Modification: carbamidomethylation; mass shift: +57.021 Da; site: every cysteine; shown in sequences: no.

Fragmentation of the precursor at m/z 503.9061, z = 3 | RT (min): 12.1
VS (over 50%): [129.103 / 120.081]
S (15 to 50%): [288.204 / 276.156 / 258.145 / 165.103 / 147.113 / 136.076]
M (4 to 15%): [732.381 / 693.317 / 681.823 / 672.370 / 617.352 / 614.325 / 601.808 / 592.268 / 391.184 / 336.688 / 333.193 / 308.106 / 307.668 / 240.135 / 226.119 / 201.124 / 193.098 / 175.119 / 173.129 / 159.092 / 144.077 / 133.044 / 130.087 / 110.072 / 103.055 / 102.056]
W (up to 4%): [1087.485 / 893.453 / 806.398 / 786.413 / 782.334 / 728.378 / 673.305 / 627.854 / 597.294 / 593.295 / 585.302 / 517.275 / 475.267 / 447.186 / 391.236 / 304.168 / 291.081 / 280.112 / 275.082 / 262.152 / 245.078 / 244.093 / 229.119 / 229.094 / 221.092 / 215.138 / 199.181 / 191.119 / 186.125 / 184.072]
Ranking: {"FCNNNKDLIDEK": "99%"}
Mods: only the fixed ones
Monoisotopic mass: 1508.6929 Da
Intensity explained: 59%
From protein: V-type proton ATPase subunit a, putative (PF3D7_0806800, Q8IAQ8)
Protein's organism: Plasmodium falciparum
Order not shown by the fragments: N3-K6
Marked peaks:
Imm-E: 102.056
Imm-F: 120.081
y1-H2O: 129.103
y1-NH3: 130.087
Imm-C(cam): 133.044
y1: 147.113
DL-CO internal: 201.124
NN internal: 229.094
DL internal: 229.119
DE internal: 245.078
y2-H2O: 258.145
CN internal: 275.082
y2: 276.156
a2: 280.112
b2: 308.106
y3: 391.184
b7++: 447.186
y10-NH3++: 593.295
y10++: 601.808
y5: 617.352
b11-H2O++: 673.305
y11++: 681.823
y6: 732.381

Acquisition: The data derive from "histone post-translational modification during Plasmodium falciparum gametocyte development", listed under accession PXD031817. Species: Plasmodium falciparum 3D7. Sample details: strain: 3D7; material: gametocytes; extract: acid-extracted histones, in-gel digest. The protease used was trypsin. These spectra were measured on Q Exactive Plus.